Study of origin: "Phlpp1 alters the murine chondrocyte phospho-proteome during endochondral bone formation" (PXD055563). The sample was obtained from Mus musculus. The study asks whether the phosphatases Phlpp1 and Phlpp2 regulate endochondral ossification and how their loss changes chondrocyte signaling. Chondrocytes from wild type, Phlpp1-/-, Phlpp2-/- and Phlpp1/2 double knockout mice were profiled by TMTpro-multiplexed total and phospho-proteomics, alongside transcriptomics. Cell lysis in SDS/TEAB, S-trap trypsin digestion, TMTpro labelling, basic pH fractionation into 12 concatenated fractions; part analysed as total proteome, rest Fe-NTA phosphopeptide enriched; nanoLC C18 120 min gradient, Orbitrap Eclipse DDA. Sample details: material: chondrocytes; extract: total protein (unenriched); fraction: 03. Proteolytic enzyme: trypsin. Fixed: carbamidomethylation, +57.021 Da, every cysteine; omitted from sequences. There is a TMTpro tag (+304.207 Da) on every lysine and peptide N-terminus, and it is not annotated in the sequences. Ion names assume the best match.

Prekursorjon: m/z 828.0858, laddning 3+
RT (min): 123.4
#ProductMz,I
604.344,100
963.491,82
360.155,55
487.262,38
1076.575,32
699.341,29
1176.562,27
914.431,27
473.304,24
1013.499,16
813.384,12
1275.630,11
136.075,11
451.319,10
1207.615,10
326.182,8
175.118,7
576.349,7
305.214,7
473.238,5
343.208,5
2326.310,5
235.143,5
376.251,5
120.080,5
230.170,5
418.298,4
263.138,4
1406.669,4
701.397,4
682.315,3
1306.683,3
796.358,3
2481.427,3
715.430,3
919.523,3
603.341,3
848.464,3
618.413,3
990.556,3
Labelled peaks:
* 175.118 = y1 +R
* 343.208 = y3 +PA
* 487.262 = y5 +GS
* 699.341 = y7 +PD
* 813.384 = y8 +N
* 914.431 = y9 +T
* 1013.499 = y10 +V
* 1176.562 = y11 +Y
* 1275.630 = y12 +V
* 1406.669 = y13 +M
* 473.304 = b2 +PA
* 604.344 = b3 +M
* 701.397 = b4 +P
* 848.464 = b5 +F
* 963.491 = b6 +D
* 1076.575 = b7 +L
* 1207.615 = b8 +M
* 1306.683 = b9 +V
* 326.182 = y3-NH3
* 682.315 = y7-NH3
* 796.358 = y8-NH3
* 576.349 = a3
* 235.143 = VY-CO internal
* 263.138 = VY internal
* 360.155 = PFD internal
* 473.238 = PFDL internal
* 120.080 = imm(F)
* 136.075 = imm(Y)
* 305.214 = cleaved tag
Top candidate: PAMPFDLMVYVTNPDGSPAR
Match probability: 0.98
Modifications: only the fixed ones
Formula: C105[13C]7H173N25[15N]2O32S2
Calculated monoisotopic mass: 2481.2357 Da
Precursor error: -0.0 ppm
Backbone bonds with an ion: 15 of 19
Measured neutral mass: 2481.236 Da